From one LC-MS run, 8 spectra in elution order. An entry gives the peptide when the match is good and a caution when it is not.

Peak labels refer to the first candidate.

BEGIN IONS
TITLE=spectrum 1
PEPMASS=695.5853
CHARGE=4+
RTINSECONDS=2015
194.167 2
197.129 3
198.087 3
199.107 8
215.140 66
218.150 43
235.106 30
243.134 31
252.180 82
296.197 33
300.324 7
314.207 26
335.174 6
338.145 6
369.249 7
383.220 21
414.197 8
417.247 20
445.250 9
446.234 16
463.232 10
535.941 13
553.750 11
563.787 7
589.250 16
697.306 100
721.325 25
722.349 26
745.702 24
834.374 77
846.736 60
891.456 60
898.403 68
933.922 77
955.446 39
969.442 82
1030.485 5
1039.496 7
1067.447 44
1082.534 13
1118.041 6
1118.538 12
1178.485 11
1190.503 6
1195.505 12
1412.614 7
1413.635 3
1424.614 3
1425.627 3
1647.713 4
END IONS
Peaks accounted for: 891.456 = y7+, 446.234 = y7++, 1082.534 = y19++, 1118.041 = y20++, 745.702 = y20+++, 243.134 = b2+, 414.197 = b5+, 1030.485 = y18-NH3++, 215.140 = a2+, 1118.538 = y20++ M+1
Best candidate: LEGGGMASQDQGGRVPNPHPHPHFTR, 0.60

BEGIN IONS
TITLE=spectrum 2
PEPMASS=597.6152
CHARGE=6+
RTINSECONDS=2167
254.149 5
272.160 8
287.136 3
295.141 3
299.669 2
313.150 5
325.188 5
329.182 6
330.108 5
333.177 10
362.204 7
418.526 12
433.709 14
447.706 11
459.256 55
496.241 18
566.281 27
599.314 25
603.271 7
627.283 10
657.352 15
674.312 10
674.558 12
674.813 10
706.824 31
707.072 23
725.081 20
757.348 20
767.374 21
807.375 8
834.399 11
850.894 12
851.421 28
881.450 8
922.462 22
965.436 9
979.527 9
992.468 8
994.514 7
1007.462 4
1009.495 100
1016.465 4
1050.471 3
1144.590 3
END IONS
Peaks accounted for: 362.204 = y4+, 459.256 = y5+, 657.352 = y7+, 329.182 = y7++, 1144.590 = y12+, 767.374 = y23+++, 603.271 = b5+, 757.348 = b7+, 447.706 = b8++, 313.150 = internal PGAS
Best candidate: TERDTPGHGSGWAETPRTDRGGDSIGETPTPGASK, 0.60
Apparently also in the isolation window: AISAQQVYGEK/2 at m/z 597.31, with 272.160 = b3+, 333.177 = y3+, 496.241 = y4+, 599.314 = b6+, 851.421 = y7+, 922.462 = y8+, 1009.495 = y9+

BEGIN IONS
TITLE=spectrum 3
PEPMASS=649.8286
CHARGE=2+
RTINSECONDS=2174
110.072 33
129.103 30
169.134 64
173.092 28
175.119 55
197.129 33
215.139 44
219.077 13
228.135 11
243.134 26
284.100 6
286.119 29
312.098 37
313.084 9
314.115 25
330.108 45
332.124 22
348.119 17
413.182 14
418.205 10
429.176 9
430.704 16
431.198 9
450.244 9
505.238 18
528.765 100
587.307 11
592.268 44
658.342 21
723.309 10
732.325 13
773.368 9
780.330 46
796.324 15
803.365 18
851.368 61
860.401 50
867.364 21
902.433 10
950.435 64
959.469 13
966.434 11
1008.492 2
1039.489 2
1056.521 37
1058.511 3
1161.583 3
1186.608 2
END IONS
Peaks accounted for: 175.119 = y1+, 450.244 = y3+, 587.307 = y4+, 658.342 = y5+, 773.368 = y6+, 860.401 = y7+, 430.704 = y7++, 959.469 = y8+, 1056.521 = y9+, 528.765 = y9++, 243.134 = b2+, 1039.489 = y9-NH3+, 215.139 = a2+, 110.072 = imm H
Best candidate: LEPVSDAHFQR, 0.99

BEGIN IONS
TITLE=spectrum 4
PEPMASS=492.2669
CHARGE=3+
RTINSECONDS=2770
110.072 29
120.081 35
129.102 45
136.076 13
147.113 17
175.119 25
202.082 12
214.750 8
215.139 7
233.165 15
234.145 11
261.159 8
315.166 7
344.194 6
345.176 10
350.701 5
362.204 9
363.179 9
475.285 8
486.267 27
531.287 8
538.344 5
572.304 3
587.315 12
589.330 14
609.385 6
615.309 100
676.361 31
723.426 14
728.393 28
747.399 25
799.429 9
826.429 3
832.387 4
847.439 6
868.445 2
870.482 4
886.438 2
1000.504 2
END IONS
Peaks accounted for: 147.113 = y1+, 234.145 = y2+, 362.204 = y3+, 475.285 = y4+, 589.330 = y5+, 676.361 = y6+, 747.399 = y7+, 486.267 = b4+, 615.309 = b5+, 728.393 = b6+, 799.429 = b7+, 1000.504 = b9+, 129.102 = y1-H2O+, 344.194 = y3-H2O+, 345.176 = y3-NH3+, 572.304 = y5-NH3+, 868.445 = b8-H2O+, 587.315 = a5+, 202.082 = internal SN, 315.166 = internal SNL
Best candidate: TRIDEIASNLQSK, 0.99

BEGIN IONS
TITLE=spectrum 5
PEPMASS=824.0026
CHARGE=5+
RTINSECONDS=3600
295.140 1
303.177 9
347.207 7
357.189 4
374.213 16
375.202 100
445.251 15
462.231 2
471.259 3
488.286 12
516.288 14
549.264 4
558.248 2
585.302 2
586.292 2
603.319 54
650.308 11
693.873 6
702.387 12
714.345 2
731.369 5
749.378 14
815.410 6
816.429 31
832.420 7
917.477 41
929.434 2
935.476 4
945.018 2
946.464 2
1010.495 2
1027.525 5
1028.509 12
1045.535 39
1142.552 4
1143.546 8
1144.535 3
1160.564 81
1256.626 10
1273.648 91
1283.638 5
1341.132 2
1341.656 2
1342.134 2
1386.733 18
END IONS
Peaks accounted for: 375.202 = y3+, 462.231 = y4+, 549.264 = y5+, 650.308 = y6+, 749.378 = y7+, 935.476 = y9+, 1144.535 = y23++, 1341.132 = b25++, 357.189 = y3-H2O+, 731.369 = y7-H2O+, 917.477 = y9-H2O+
Best candidate: KALMGSFDDKVEDHGVVMSHPVGIMPGSASTSVVTSSEAR, 0.60
Apparently also in the isolation window: NFILDQTNVSAAAQR/2 at m/z 824.43, with 303.177 = y2+, 374.213 = y3+, 445.251 = y4+, 488.286 = b4+, 516.288 = y5+, 603.319 = y6+, 702.387 = y7+, 816.429 = y8+, 832.420 = b7+, 946.464 = b8+, 1045.535 = b9+, 1160.564 = y11+, 1273.648 = y12+, 1386.733 = y13+

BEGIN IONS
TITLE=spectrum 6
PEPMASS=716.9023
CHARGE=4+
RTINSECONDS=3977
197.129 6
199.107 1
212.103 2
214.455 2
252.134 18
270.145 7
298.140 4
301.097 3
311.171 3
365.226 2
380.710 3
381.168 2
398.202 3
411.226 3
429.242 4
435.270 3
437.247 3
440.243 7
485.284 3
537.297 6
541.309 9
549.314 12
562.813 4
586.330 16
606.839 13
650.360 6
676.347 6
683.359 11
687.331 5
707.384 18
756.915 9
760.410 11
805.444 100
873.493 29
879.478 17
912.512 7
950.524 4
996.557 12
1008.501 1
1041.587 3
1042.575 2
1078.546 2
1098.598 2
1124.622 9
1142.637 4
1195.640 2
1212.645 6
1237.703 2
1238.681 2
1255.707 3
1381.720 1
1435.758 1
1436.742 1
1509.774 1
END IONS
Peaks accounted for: 707.384 = y5+, 606.839 = y10++, 650.360 = y11++, 756.915 = y13++, 805.444 = y14++, 537.297 = y14+++, 912.512 = y16++, 996.557 = y18++, 435.270 = b4+, 549.314 = b5+, 760.410 = b7+, 380.710 = b7++, 873.493 = b8+, 437.247 = b8++, 1041.587 = b10+, 1142.637 = b11+, 1255.707 = b12+, 1098.598 = y9-NH3+, 1195.640 = y10-NH3+, 1124.622 = b11-H2O+, 562.813 = b11-H2O++, 1237.703 = b12-H2O+, 1238.681 = b12-NH3+, 197.129 = internal PV, 199.107 = internal PT, 212.103 = internal NP, 252.134 = internal PAT-H2O, 270.145 = internal PAT, 311.171 = internal PVN, 398.202 = internal PVNS
Best candidate: LAIHNPNLPATLPVNSPTLPPVRYNR, 0.90

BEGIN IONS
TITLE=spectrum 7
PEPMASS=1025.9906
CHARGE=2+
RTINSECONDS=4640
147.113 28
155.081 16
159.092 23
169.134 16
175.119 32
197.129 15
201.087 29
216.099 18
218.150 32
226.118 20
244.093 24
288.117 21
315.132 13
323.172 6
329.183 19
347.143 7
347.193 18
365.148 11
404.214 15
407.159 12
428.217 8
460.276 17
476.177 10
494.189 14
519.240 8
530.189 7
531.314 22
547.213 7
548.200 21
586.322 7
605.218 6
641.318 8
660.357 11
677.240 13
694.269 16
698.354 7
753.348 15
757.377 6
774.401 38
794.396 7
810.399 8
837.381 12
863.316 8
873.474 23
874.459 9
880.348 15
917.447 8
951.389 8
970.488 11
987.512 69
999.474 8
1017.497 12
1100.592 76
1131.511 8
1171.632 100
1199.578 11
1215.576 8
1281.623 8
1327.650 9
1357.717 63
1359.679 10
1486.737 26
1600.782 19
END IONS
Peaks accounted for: 147.113 = y1+, 218.150 = y2+, 347.193 = y3+, 460.276 = y4+, 531.314 = y5+, 660.357 = y6+, 774.401 = y7+, 873.474 = y8+, 987.512 = y9+, 1100.592 = y10+, 1171.632 = y11+, 586.322 = y11++, 1357.717 = y12+, 1486.737 = y13+, 1600.782 = y14+, 201.087 = b2+, 288.117 = b3+, 694.269 = b6+, 880.348 = b7+, 951.389 = b8+, 329.183 = y3-H2O+, 757.377 = y7-NH3+, 970.488 = y9-NH3+, 917.447 = y16-NH3++, 547.213 = b5-H2O+, 548.200 = b5-NH3+, 677.240 = b6-NH3+, 863.316 = b7-NH3+, 216.099 = internal NE-CO, 244.093 = internal NE, 315.132 = internal NEA, 365.148 = internal SYN, 407.159 = internal YNE, 428.217 = internal NEAL, 494.189 = internal ESYN, 159.092 = imm W
Best candidate: AESYNEWALNVNEALEAK, 0.99

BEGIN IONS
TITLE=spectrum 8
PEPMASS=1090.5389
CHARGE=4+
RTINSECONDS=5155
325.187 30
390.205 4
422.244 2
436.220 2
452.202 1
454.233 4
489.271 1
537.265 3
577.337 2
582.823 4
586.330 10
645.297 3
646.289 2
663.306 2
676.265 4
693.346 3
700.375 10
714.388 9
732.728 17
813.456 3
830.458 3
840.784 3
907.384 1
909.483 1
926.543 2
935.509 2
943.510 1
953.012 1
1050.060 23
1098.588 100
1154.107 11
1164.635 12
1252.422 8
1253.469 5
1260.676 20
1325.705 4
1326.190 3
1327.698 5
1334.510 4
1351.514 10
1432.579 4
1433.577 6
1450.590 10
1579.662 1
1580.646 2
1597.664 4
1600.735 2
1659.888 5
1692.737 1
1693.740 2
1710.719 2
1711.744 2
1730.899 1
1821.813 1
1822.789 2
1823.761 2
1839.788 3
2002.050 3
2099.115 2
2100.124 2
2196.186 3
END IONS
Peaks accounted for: 1164.635 = y10+, 582.823 = y10++, 1659.888 = y15+, 830.458 = y15++, 909.483 = y17++, 953.012 = y18++, 2002.050 = y19+, 2099.115 = y20+, 1050.060 = y20++, 700.375 = y20+++, 2196.186 = y21+, 1098.588 = y21++, 732.728 = y21+++, 1260.676 = y24++, 840.784 = y24+++, 663.306 = b6+, 907.384 = b8+, 1351.514 = b12+, 1450.590 = b13+, 1597.664 = b14+, 1710.719 = b15+, 1839.788 = b16+, 1154.107 = y22-NH3++, 645.297 = b6-H2O+, 646.289 = b6-NH3+, 1334.510 = b12-NH3+, 1432.579 = b13-H2O+, 1433.577 = b13-NH3+, 1579.662 = b14-H2O+, 1580.646 = b14-NH3+, 1692.737 = b15-H2O+, 1693.740 = b15-NH3+, 1822.789 = b16-NH3+, 325.187 = internal PVQ, 489.271 = internal VFIE, 537.265 = internal PPPSSA, 2100.124 = y20+ M+1
Best candidate: FQNSSVEDDDDVVFIEPVQPPPSSAPLVADQRPITFTSSK, 0.90

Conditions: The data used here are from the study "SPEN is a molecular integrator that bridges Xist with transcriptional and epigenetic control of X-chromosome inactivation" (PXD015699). Species sampled: Mus musculus. Sample details: material: nuclear extract; extract: GFP-trap immunoprecipitate. The enzyme used for digestion was trypsin. Recorded with HCD fragmentation (instrument: Q Exactive HF-X).